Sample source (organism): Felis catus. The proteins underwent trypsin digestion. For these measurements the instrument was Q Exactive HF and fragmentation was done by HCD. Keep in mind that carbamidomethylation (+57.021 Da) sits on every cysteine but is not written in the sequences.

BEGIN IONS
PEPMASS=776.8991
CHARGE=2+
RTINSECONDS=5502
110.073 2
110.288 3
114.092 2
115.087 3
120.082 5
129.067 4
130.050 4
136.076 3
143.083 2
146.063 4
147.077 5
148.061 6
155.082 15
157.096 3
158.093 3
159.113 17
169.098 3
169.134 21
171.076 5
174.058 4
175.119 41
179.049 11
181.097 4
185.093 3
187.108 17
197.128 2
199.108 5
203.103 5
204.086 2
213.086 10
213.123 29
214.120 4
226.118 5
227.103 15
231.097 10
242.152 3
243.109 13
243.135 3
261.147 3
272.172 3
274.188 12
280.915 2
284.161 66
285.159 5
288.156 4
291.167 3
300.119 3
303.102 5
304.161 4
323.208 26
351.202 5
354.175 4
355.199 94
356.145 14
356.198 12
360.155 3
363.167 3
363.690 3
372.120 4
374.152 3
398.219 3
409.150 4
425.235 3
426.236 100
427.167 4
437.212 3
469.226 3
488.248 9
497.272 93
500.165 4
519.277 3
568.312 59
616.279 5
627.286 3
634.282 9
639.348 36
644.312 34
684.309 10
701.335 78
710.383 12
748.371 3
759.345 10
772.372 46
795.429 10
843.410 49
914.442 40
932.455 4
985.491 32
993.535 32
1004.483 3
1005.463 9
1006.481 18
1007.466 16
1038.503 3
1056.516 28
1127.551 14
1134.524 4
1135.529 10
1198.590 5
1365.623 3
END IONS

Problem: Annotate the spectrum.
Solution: 115.087 int. AA-CO | 129.067 int. AG | 143.083 int. AA | 155.082 int. GP | 157.096 int. PS-CO | 158.093 y1-NH3+ | 175.119 y1+ | 185.093 int. PS | 213.123 b2+ | 214.120 int. AAA | 226.118 int. AGP | 242.152 int. VAA | 284.161 b3+ | 285.159 int. AAAA | 355.199 b4+ | 426.236 b5+ | 497.272 b6+ | 568.312 b7+ | 627.286 y8-NH3+ | 639.348 b8+ | 644.312 y8+ | 684.309 y9-NH3+ | 701.335 y9+ | 710.383 b9+ | 772.372 y10+ | 843.410 y11+ | 914.442 y12+ | 985.491 y13+ | 1038.503 y14-H2O+ | 1056.516 y14+ | 1127.551 y15+ | 1198.590 y16+

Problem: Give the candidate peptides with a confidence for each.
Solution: {"[Acetyl]-AVAAAAAAAAAGPSGGGGGR": "99%"}

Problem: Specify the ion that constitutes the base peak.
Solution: The identity of the m/z 426.236 peak is b5+: the first 5 residues (AVAAA), charge 1+.

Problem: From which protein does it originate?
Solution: Syntrophin beta 1 (SNTB1, A0ABI7Y0W7), residues 2 to 21.